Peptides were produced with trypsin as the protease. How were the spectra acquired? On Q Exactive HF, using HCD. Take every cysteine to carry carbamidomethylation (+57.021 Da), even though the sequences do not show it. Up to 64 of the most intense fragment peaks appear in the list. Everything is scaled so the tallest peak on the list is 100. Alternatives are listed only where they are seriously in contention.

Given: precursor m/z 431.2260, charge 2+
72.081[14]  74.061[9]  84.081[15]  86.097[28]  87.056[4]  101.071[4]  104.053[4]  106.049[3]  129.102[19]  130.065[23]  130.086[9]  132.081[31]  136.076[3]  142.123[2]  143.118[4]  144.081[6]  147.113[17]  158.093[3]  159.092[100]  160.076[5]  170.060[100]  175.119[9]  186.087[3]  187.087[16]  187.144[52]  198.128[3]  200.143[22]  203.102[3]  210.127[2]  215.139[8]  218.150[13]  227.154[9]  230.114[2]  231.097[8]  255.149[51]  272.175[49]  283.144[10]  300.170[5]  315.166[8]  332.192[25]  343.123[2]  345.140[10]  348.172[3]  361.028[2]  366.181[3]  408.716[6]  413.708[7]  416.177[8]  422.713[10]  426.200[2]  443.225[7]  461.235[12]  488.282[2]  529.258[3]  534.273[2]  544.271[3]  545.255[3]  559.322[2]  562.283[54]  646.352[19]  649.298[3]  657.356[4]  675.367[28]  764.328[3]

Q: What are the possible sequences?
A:
* WLTENAK [confident, 99%]

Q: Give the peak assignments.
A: 147.113 (y1) | 218.150 (y2) | 332.192 (y3) | 461.235 (y4) | 562.283 (y5) | 675.367 (y6) | 300.170 (b2) | 129.102 (y1-H2O) | 130.086 (y1-NH3) | 315.166 (y3-NH3) | 443.225 (y4-H2O) | 544.271 (y5-H2O) | 545.255 (y5-NH3) | 657.356 (y6-H2O) | 272.175 (a2) | 422.713 (prec-NH3^2+) | 158.093 (internal-NA-CO) | 186.087 (internal-NA) | 187.144 (internal-LT-CO) | 203.102 (internal-TE-CO) | 215.139 (internal-LT) | 231.097 (internal-TE) | 345.140 (internal-TEN) | 416.177 (internal-TENA) | 74.061 (T immonium) | 84.081 (K-NH3 immonium) | 86.097 (L/I immonium) | 87.056 (N immonium) | 159.092 (W immonium)

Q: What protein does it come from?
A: Peptidyl-prolyl cis-trans isomerase (PBR_0550, D8DZT5), residues 166 to 172.

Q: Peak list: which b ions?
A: b2.

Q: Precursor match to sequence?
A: The mass error is -2.1 ppm, as the calculated m/z is 431.2269.

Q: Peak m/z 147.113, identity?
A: The ion y1 gives the peak at m/z 147.113; it corresponds to the last residue (K), charge 1+.